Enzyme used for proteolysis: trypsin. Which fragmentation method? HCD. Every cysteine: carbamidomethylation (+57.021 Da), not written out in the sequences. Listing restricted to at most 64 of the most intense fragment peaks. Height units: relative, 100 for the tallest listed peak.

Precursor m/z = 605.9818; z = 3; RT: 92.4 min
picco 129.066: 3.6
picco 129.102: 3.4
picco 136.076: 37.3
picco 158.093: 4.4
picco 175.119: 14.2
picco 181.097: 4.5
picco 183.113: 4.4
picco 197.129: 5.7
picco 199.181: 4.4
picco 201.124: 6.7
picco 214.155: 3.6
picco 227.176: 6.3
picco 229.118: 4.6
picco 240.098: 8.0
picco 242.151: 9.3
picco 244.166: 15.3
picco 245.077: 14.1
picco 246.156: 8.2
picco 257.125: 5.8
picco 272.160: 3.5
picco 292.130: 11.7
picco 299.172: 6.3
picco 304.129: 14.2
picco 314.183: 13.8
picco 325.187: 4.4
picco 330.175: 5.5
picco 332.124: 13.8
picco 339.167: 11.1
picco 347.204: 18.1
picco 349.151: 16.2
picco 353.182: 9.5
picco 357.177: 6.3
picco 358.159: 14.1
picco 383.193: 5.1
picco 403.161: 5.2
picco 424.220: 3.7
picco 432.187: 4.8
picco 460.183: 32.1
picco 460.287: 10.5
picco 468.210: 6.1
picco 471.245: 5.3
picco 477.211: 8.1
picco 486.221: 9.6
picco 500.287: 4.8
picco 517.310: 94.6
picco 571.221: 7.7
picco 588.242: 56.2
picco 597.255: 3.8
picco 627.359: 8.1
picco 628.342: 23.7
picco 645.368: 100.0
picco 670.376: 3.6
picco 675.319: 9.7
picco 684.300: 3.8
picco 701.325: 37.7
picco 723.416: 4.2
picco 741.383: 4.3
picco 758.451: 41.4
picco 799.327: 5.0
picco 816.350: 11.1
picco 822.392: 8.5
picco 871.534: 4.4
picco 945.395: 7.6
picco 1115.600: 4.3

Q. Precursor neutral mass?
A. 1814.924 Da, i.e. (m/z − 1.00728) × 3.

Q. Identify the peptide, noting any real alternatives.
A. {"[-17.0265]-QGYQQLDEIIQGLTAR": 0.99}

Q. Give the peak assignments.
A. 136.076 = imm(Y), 158.093 = y(1)-NH3, 175.119 = y(1), 199.181 = int. II-CO, 201.124 = int. LD-CO, 214.155 = int. QL-CO, 227.176 = int. II, 229.118 = int. LD, 242.151 = int. QL, 245.077 = int. DE, 246.156 = y(2), 257.125 = int. QQ, 272.160 = int. GLT, 292.130 = int. YQ, 299.172 = int. IQG, 304.129 = a(3), 314.183 = y(6)-H2O++, 330.175 = y(3)-NH3, 332.124 = b(3), 347.204 = y(3), 349.151 = int. GYQ, 357.177 = int. QLD, 358.159 = int. LDE, 432.187 = a(4), 460.183 = b(4), 460.287 = y(4), 471.245 = int. LDEI, 477.211 = int. GYQQ, 486.221 = int. QLDE, 500.287 = y(5)-NH3, 517.310 = y(5), 588.242 = b(5), 627.359 = y(6)-H2O, 628.342 = y(6)-NH3, 645.368 = y(6), 684.300 = b(6)-NH3, 701.325 = b(6), 758.451 = y(7), 799.327 = b(7)-NH3, 816.350 = b(7), 871.534 = y(8), 945.395 = b(8), 1115.600 = y(10)

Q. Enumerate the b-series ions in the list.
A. b3, b4, b5, b6, b7 and b8.

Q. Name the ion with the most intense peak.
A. m/z 645.368 is due to y(6), that is, the last 6 residues (QGLTAR), charge 1+.